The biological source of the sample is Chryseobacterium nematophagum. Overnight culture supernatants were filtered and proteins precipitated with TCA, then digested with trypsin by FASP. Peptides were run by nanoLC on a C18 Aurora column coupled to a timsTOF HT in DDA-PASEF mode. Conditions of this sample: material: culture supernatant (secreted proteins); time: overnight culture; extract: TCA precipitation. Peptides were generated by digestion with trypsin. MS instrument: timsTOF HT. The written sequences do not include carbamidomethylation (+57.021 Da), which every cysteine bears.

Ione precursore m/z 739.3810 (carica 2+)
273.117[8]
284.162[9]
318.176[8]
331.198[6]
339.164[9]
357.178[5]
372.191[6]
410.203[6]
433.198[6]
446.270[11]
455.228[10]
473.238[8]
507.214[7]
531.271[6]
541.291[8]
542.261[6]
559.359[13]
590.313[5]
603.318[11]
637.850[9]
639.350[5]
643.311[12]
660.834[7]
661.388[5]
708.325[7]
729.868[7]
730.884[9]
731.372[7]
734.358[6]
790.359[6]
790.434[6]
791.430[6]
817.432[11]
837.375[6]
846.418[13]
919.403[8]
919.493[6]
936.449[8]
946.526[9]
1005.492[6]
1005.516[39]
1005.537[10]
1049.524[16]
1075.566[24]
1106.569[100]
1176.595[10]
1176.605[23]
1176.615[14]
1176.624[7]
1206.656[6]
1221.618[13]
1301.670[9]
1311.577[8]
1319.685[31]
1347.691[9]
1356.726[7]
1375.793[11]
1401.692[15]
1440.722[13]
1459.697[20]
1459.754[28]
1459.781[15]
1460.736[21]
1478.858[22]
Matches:
1) SANVTSTEEIKGNK (99%)
Mods: none | Calculated monoisotopic mass: 1476.7420 Da | Intensity explained: 38% | Bonds covered: 9 of 13 | Precursor neutral mass: 1476.747 Da | Stretches of unproven order: S1-A2, S6-T7, G12-K14
Marked peaks: 1106.569 y(10), 1005.516 y(9), 1319.685 y(12), 559.359 y(5), 643.311 b(7)-H2O, 446.270 y(4), 817.432 y(7), 603.318 y(11)^2, 455.228 b(5)-H2O, 1301.670 y(12)-H2O, 473.238 b(5), 318.176 y(3), 273.117 b(3), 919.403 b(9), 542.261 b(6)-H2O, 372.191 b(4), 790.359 b(8)